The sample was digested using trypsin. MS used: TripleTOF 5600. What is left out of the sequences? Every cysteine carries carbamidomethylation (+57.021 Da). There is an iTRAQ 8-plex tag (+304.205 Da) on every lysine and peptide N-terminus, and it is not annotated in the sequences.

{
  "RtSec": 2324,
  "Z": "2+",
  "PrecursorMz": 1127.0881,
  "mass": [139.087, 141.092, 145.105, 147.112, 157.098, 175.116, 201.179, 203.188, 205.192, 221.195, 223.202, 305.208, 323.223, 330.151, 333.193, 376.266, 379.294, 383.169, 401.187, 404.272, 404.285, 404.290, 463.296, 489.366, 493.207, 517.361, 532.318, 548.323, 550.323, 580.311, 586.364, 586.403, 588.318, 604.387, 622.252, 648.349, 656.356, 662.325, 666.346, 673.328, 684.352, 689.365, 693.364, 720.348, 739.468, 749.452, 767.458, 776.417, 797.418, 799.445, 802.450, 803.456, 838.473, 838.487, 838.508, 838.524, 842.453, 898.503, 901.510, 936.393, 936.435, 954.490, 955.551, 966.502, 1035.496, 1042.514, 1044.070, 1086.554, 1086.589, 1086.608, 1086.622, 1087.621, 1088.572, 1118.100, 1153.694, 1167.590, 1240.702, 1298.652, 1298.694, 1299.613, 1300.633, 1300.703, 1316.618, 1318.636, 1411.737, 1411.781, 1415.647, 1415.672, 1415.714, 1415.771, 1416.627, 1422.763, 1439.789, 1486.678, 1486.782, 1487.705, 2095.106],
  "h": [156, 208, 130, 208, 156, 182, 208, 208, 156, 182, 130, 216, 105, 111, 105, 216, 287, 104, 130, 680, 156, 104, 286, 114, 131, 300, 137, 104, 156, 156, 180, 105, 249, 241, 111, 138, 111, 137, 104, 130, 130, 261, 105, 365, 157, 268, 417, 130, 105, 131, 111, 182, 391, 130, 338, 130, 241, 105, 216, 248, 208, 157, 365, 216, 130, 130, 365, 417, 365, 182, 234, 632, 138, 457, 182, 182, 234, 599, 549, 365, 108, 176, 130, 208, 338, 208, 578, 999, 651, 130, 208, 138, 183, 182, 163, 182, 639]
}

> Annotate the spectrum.
175.116 [y1], 333.193 [y3], 720.348 [y6], 936.435 [y8], 1415.647 [y13], 1486.678 [y14], 404.285 [b1], 517.361 [b2], 604.387 [b3], 767.458 [b4], 838.508 [b5], 749.452 [b4-H2O], 489.366 [a2], 739.468 [a4]

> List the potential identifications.
- VLSYAPGPLDTDMQQSAR, very high, 99%